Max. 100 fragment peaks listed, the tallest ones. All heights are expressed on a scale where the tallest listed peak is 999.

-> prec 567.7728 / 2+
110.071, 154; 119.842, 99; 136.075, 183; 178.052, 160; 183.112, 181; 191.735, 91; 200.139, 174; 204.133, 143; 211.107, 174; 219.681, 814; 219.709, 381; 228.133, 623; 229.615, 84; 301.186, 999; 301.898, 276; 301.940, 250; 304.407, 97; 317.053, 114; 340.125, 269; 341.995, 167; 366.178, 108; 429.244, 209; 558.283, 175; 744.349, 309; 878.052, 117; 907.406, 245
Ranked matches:
#1 LNYGEEGAPGK, 99%
Chemical formula: C49H75N13O18
Calculated monoisotopic mass: 1133.5353 Da
Error: -3.7 ppm
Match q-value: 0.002
From protein: Secretogranin-1 (CHGB, P05060)
Measured neutral mass: 1133.531 Da
Cleavage: one end was not made by the enzyme
Explained peaks: 136.075 = immonium Y, 200.139 = a2+, 204.133 = y2+, 211.107 = b2-NH3+, 228.133 = b2+, 301.186 = y3+, 429.244 = y5+, 558.283 = y6+, 744.349 = y8+, 907.406 = y9+

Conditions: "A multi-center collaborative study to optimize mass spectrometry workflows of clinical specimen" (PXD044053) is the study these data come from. Sample organism: Homo sapiens. Protein cleavage by trypsin. Fragmented using HCD.